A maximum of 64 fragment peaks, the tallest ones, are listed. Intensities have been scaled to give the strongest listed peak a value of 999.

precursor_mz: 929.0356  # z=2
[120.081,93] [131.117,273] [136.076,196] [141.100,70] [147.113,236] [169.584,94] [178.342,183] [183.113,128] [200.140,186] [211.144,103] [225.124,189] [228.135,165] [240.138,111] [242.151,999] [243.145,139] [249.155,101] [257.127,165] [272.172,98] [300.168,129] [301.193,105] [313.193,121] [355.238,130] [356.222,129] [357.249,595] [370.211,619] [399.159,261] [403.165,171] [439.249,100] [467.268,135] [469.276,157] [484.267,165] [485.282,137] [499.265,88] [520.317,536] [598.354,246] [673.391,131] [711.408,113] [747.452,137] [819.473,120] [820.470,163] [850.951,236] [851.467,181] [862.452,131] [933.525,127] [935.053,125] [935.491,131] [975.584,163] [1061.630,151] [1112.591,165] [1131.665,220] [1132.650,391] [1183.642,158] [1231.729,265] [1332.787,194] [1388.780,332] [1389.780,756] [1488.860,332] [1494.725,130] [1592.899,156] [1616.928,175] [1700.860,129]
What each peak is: 147.113 = y1; 357.249 = y3; 520.317 = y4; 819.473 = y6; 1131.665 = y9; 1388.780 = y12; 242.151 = b2; 370.211 = b3; 469.276 = b4; 225.124 = b2-NH3; 499.265 = int AQLW; 136.076 = imm(Y)
Top hit: LQQVGTVAQLWIYPIK 99%
Mods: none; Chemical formula: C89H141N21O22; Theoretical neutral mass: 1856.0560 Da; Precursor mass error: +0.3 ppm; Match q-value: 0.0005; Taxon: Mus musculus

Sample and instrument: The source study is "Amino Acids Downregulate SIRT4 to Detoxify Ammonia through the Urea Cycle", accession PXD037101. Source species: Mus musculus. The sample: material: liver; extract: carbamyl-lysine peptide immunoenrichment. The digesting enzyme was trypsin. For these measurements the instrument was Orbitrap Fusion Lumos and fragmentation was done by HCD.